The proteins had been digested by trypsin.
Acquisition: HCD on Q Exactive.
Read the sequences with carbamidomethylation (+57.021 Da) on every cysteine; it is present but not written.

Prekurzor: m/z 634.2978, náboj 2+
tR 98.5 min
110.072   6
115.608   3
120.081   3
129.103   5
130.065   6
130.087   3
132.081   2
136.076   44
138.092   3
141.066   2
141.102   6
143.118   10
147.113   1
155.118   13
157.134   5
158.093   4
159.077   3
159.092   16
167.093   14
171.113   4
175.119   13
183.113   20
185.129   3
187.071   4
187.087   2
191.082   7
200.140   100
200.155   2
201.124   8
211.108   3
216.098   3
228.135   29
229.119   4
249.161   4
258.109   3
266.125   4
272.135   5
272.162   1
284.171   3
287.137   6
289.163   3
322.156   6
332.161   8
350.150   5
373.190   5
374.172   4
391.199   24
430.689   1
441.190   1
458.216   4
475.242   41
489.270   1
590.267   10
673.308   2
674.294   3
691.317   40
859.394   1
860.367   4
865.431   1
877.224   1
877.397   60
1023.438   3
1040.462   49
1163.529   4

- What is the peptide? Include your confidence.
  NLYWTDWNR (firm, 99%)

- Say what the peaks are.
  - imm(Y), 136.08
- y1-NH3, 158.09
- imm(W), 159.09
- y1, 175.12
- a2, 200.14
- b2-NH3, 211.11
- b2, 228.14
- y2-NH3, 272.14
- y2, 289.16
- internal-YW-CO, 322.16
- internal-YW, 350.15
- b3-H2O, 373.19
- b3-NH3, 374.17
- b3, 391.20
- y6-NH3++, 430.69
- y3-NH3, 458.22
- y3, 475.24
- y4, 590.27
- y5-H2O, 673.31
- y5-NH3, 674.29
- y5, 691.32
- y6-H2O, 859.39
- y6-NH3, 860.37
- y6, 877.40
- y7-NH3, 1023.44
- y7, 1040.46

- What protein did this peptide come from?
  Nidogen-1 (NID1, P14543), residues 1077 to 1085 (other genes whose proteins hold it: 1).

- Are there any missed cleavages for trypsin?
  None.

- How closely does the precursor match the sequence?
  Calculation gives m/z 634.2964, hence an error of +2.3 ppm.

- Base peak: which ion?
  Ion: a2. m/z: 200.140. Corresponds to the first 2 residues (NL), charge 1+, minus CO.